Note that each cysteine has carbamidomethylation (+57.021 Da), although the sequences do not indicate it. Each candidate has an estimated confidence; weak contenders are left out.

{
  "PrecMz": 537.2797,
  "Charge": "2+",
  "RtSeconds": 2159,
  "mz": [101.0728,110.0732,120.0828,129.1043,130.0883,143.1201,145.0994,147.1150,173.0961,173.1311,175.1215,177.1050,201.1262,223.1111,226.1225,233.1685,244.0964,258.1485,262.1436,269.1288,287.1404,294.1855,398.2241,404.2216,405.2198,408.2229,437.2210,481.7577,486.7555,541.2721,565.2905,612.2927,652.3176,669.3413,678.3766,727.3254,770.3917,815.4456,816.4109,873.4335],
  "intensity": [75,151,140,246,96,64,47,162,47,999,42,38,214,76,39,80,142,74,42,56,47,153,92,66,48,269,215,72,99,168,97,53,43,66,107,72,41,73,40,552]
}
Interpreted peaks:
m/z 147.1150: y1
m/z 262.1436: y2
m/z 404.2216: y4
m/z 669.3413: y6
m/z 816.4109: y7
m/z 873.4335: y8
m/z 437.2210: y8^2+
m/z 486.7555: y9^2+
m/z 201.1262: b2
m/z 258.1485: b3
m/z 405.2198: b4
m/z 129.1043: y1-H2O
m/z 130.0883: y1-NH3
m/z 173.1311: a2
m/z 101.0728: Imm-Q
m/z 110.0732: Imm-H
m/z 120.0828: Imm-F
Leading candidate: TVGFQHAADK, probability 99%
Calculated monoisotopic mass: 1072.5302 Da; Precursor error: +13.7 ppm; Explained intensity: 63%; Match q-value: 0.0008; Protein match: PTS mannose/fructose/sorbose transporter subunit IIC (levF, A0A1D2KXC6); Residues: 117-126; Organism: Brochothrix thermosphacta; Peptide ends: one end was not made by the enzyme

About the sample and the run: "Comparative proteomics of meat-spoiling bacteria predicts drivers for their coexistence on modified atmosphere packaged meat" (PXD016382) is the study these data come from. Conditions of this sample: material: bacterial cells; medium: meat simulation medium; time: exponential growth phase. The enzyme used for digestion was trypsin. MS instrument: Q Exactive HF-X | fragmentation: HCD.